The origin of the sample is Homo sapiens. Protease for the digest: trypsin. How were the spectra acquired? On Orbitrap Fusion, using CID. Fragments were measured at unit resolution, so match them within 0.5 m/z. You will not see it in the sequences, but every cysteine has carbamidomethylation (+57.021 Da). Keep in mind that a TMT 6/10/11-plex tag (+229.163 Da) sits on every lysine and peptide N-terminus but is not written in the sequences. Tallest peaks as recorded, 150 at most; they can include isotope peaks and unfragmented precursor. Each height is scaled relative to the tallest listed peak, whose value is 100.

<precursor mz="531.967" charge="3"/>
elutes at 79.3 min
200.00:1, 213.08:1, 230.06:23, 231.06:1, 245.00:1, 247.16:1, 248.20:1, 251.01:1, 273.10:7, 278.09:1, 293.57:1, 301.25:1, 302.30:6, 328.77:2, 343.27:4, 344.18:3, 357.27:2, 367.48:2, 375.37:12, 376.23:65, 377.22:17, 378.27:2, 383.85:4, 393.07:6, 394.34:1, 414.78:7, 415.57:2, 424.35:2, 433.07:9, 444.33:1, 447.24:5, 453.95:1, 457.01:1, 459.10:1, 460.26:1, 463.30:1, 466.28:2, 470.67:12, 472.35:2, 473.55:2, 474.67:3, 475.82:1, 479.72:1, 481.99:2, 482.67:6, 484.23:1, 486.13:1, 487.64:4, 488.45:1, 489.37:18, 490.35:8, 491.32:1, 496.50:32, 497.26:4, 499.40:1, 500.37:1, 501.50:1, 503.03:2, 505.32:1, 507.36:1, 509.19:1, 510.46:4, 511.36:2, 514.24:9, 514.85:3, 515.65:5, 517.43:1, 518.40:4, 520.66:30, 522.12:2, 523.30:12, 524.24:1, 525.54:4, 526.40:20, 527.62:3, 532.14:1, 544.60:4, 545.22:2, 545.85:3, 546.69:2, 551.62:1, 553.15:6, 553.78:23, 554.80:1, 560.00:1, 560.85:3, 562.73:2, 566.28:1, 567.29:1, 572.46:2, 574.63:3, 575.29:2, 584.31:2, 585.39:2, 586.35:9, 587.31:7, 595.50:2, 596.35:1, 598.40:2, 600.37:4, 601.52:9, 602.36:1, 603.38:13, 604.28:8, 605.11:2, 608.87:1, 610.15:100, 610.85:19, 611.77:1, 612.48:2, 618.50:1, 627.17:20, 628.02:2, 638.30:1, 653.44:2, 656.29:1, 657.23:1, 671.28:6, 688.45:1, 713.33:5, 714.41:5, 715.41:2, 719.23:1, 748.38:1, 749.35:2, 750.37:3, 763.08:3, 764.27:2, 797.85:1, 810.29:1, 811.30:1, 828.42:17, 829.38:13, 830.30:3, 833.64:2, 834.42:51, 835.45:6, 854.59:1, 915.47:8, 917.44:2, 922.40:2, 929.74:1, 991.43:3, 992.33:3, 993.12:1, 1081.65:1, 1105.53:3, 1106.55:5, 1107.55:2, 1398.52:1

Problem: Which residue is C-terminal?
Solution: It is lysine (K).

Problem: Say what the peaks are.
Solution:
343.27  b1+
357.27  b5++
376.23  y1+
377.22  y1+ M+1
414.78  b6++
489.37  y2+
490.35  y2+ M+1
496.50  b7++
584.31  b4+
585.39  y3-H2O+
586.35  y3-NH3+
603.38  y3+
610.15  b9++
713.33  b5+
828.42  b6+
991.43  b7+
1105.53  b8+

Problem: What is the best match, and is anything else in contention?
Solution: LPSGEDYNLK
Assignment confidence: 0.90
Alternatives: EEDM(ox)LELLK 0.05

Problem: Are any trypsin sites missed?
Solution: Count: 0.

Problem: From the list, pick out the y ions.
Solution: y1, y2 and y3.